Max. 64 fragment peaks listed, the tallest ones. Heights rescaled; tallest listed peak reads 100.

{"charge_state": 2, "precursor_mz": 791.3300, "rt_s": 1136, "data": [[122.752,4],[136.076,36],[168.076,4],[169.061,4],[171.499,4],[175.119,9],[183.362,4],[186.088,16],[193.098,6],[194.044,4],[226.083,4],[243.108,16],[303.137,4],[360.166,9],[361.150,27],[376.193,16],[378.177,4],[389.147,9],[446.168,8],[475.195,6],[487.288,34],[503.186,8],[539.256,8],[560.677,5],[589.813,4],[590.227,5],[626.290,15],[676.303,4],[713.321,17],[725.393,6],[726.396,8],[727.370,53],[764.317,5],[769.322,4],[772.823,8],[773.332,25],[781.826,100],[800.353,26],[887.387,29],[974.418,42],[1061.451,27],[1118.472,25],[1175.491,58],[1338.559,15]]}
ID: QGGYGGSSSSSSYGSGR with an M+1 precursor
Estimated probability: 90%
Mods: none
Chemical formula: C62H93N21O28
Backbone bonds with an ion: 13 of 16
Order taken from the database: Q1-G2, G14-G16
Assigned peaks: 136.076: Imm-Y, 168.076: b2-18, 169.061: b2-17, 175.119: y1, 186.088: b2, 226.083: b3-17, 243.108: b3, 376.193: y4, 389.147: b4-17, 446.168: b5-17, 503.186: b6-17, 539.256: y5, 590.227: b7-17, 626.290: y6, 713.321: y7, 781.826: precursor-18^2+, 800.353: y8, 887.387: y9, 974.418: y10, 1061.451: y11, 1118.472: y12, 1175.491: y13, 1338.559: y14

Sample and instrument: Sample species: Homo sapiens. Sample details: material: cultured cells; medium: RPMI 1640 with 10% fetal calf serum. Fragmentation method: HCD.